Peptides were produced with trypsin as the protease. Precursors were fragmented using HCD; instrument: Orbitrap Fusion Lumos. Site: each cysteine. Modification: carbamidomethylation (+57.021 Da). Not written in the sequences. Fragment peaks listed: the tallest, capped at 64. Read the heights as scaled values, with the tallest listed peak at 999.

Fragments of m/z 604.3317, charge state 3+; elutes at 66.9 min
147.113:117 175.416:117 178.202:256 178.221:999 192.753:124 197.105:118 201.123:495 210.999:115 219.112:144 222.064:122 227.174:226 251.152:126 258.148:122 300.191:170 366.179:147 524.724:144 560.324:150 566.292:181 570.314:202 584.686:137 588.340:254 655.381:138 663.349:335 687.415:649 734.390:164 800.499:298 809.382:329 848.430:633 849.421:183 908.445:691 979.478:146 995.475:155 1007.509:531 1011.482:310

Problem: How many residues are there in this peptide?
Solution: Residue count: 15.

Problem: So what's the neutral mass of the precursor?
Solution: 1809.973 Da, i.e. (m/z − 1.00728) × 3.

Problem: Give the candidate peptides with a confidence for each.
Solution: HLDPSLANYLVQK(gg)AK
Estimated confidence: almost certain, 98%

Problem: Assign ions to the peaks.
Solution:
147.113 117 y1
175.416 117 unknown
178.202 256 unknown
178.221 999 unknown
192.753 124 unknown
197.105 118 unknown
201.123 495 y2-NH3
210.999 115 unknown
219.112 144 unknown
222.064 122 unknown
227.174 226 unknown
251.152 126 b2
258.148 122 unknown
300.191 170 unknown
366.179 147 b3
524.724 144 unknown
560.324 150 unknown
566.292 181 unknown
570.314 202 unknown
584.686 137 unknown
588.340 254 y4
655.381 138 unknown
663.349 335 b6
687.415 649 y5
734.390 164 b7
800.499 298 y6
809.382 329 unknown
848.430 633 b8
849.421 183 unknown
908.445 691 unknown
979.478 146 unknown
995.475 155 unknown
1007.509 531 unknown
1011.482 310 b9

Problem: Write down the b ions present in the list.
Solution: b2, b3, b6, b7, b8 and b9.

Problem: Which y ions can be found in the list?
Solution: y1, y4, y5 and y6.